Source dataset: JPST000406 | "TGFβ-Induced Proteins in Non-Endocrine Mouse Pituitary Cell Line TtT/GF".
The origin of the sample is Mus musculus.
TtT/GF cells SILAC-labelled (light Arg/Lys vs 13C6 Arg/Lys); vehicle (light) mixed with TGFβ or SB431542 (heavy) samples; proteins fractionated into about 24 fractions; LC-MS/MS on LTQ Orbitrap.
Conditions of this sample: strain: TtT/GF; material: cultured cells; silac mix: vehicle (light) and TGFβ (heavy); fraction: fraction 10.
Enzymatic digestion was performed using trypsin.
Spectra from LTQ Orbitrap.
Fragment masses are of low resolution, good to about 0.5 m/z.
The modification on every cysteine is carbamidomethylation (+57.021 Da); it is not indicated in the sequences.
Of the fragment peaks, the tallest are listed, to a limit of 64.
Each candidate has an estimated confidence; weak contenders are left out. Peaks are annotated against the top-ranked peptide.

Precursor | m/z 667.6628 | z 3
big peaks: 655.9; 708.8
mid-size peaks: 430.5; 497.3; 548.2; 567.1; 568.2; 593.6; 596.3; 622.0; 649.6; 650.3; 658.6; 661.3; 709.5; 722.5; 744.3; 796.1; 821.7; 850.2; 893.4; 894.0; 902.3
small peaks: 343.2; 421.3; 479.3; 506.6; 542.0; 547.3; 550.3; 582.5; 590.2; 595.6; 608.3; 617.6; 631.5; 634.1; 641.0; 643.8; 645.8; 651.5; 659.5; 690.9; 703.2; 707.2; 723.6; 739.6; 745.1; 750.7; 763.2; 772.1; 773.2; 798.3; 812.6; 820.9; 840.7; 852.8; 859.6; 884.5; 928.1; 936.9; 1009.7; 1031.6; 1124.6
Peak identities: y4 at 506.6; y6 at 722.5; y7 at 859.6; y9 at 1031.6; y11++ at 593.6; y12++ at 622.0; y14++ at 708.8; y15++ at 744.3; y17++ at 821.7; y17+++ at 548.2; y18++ at 850.2; y19++ at 893.4; y19+++ at 596.3; b4-NH3 at 343.2; b10-H2O at 798.3; y18+++ or b7-H2O at 567.1; y6 M+1 at 723.6
Peptide: QSSGPGASSGPGGDHSELIVR[+6.0201]
Confidence in the match: secure, 99%
Modified residues: a heavy SILAC label on R21
Chemical formula: C75[13C]6H131N27O32
Calculated monoisotopic mass: 1999.9655 Da
Precursor mass error: +0.5 ppm
Intensity explained: 41%
Cleavages seen: 11 of 20
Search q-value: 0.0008
Source protein: Isoform 2 of Elongation factor 1-delta (Eef1d, P57776-2)
Location: 39-59
Measured neutral mass: 1999.967 Da